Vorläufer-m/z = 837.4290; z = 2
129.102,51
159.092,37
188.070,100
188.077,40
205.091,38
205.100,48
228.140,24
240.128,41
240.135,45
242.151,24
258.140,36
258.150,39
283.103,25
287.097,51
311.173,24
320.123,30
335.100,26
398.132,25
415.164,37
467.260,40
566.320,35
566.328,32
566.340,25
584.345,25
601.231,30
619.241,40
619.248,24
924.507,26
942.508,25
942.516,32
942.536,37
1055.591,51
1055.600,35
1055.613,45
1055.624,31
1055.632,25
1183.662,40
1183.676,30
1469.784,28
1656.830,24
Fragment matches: Imm-W 159.092; y1 205.100; b2-H2O 240.135; b2 258.140; internal-NGD 287.097; b3-H2O 311.173; y2 320.123; b5-H2O 467.260; b6-H2O 566.328; b6 584.345; y5-H2O 601.231; y5 619.248; b10-H2O 924.507; b10 942.516; b11 1055.613; b12 1183.662; b15 1469.784
Assignment: EKAGVVSTGLIQNGDW (confidence 0.90)
Modified residues: none; Error: +0.8 ppm; Intensity explained: 42%; Bond coverage: 7 of 15; Precursor neutral mass: 1672.843 Da

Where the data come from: organism=Homo sapiens. Sample conditions: run type: fraction series; strain: IHW09052; material: HLA-homozygous B lymphoblastoid cells; medium: RPMI with 15% fetal bovine serum and sodium pyruvate; extract: HLA-DQ-bound peptides (SPVL3 antibody affinity eluate); fraction: RP-HPLC fraction 22. Was there a digestion step? No, the peptides were measured without protease treatment. Note that the instrument was TripleTOF 5600.